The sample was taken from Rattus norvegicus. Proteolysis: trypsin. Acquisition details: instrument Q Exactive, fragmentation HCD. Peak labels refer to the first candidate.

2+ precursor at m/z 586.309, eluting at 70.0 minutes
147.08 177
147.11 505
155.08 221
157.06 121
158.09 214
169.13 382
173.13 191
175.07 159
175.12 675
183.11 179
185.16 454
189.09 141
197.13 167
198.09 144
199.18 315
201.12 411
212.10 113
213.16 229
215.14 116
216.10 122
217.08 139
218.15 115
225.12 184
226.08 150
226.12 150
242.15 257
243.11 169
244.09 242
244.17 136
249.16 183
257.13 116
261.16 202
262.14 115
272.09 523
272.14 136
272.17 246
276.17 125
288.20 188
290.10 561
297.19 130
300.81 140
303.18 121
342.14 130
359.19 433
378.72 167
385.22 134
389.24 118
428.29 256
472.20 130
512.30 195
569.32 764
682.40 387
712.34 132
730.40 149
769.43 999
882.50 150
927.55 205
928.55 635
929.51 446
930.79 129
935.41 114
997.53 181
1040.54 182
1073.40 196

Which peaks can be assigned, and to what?
147.08 = a2, 157.06 = b2-18, 158.09 = y1-17, 175.07 = b2, 175.12 = y1, 272.09 = b3-18, 276.17 = y2, 290.10 = b3, 385.22 = y7^2, 472.20 = b5-18, 512.30 = y4, 569.32 = y5, 682.40 = y6, 769.43 = y7, 882.50 = y8, 997.53 = y9

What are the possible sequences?
SSDLSLGHVTR (0.99)